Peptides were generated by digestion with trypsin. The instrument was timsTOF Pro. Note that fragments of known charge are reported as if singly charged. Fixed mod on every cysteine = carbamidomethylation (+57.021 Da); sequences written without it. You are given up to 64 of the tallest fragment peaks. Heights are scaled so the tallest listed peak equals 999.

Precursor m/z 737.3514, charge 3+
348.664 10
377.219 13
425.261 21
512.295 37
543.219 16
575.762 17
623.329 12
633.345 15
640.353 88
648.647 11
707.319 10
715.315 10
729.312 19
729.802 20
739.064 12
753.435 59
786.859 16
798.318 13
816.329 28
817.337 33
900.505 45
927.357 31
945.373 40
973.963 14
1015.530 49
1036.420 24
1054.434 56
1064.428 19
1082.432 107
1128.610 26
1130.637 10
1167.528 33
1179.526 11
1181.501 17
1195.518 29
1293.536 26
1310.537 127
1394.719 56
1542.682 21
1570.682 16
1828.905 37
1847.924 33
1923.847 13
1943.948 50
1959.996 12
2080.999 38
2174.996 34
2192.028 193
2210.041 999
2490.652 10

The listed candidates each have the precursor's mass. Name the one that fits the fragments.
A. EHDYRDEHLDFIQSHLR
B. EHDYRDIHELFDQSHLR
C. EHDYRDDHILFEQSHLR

It's A: EHDYRDEHLDFIQSHLR. Looking at matched b and y ions, we get 20 for A, 11 for B and 10 for C.

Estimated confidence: near certain
Matched peaks: 377.219 [y6 2+], 425.261 [y3], 512.295 [y4], 623.329 [y5-NH3], 633.345 [y10 2+], 640.353 [y5], 648.647 [y15 3+], 729.312 [b11 2+], 753.435 [y6], 798.318 [b6-H2O], 816.329 [b6], 900.505 [y7], 927.357 [b7-H2O], 945.373 [b7], 1015.530 [y8], 1054.434 [a8], 1064.428 [b8-H2O], 1082.432 [b8], 1128.610 [y9], 1195.518 [b9], 1293.536 [b10-NH3], 1310.537 [b10], 1394.719 [y11], 1570.682 [b12], 1828.905 [y14], 1943.948 [y15], 2080.999 [y16], 2210.041 [precursor]